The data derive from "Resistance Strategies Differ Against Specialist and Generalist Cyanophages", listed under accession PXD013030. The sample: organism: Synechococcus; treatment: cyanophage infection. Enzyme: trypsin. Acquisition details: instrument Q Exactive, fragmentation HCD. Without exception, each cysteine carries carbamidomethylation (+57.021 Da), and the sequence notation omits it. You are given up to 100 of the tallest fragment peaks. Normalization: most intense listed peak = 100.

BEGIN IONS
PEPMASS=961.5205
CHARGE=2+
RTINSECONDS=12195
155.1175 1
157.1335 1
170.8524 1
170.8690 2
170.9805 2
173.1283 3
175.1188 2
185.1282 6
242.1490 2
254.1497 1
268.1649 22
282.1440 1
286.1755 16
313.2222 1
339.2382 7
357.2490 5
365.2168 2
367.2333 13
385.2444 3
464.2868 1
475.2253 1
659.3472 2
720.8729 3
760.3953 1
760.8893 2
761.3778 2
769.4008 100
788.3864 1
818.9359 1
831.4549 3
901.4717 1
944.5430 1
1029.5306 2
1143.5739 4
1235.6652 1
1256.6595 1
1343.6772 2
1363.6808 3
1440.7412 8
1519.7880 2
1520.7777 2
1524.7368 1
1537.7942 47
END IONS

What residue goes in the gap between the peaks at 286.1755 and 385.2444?
The gap is 99.0689, which matches valine (V), residue mass 99.0684.

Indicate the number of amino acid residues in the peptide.
19 residues.

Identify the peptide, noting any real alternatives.
IATVPPSLNGALEALNADR [high]

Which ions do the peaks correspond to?
| m/z | ion |
|---|---|
| 157.1335 | a2 |
| 175.1188 | y1 |
| 185.1282 | b2 |
| 268.1649 | b3-H2O |
| 282.1440 | internal PPS |
| 286.1755 | b3 |
| 357.2490 | a4 |
| 367.2333 | b4-H2O |
| 385.2444 | b4 |
| 464.2868 | b5-H2O |
| 475.2253 | y4 |
| 659.3472 | y6 |
| 720.8729 | y14²⁺ |
| 760.3953 | y15-H2O²⁺ |
| 760.8893 | y15-NH3²⁺ |
| 769.4008 | y15²⁺ |
| 788.3864 | y7 |
| 818.9359 | y16²⁺ |
| 901.4717 | y8 |
| 1029.5306 | y10 |
| 1143.5739 | y11 |
| 1256.6595 | y12 |
| 1343.6772 | y13 |
| 1440.7412 | y14 |
| 1519.7880 | y15-H2O |
| 1520.7777 | y15-NH3 |
| 1537.7942 | y15 |
Likely interfering peptide: AAVSADSSGSFIGGGELASLK/2 at m/z 962.49, with b3 242.1490, y9 831.4549, y10 944.5430, y13 1235.6652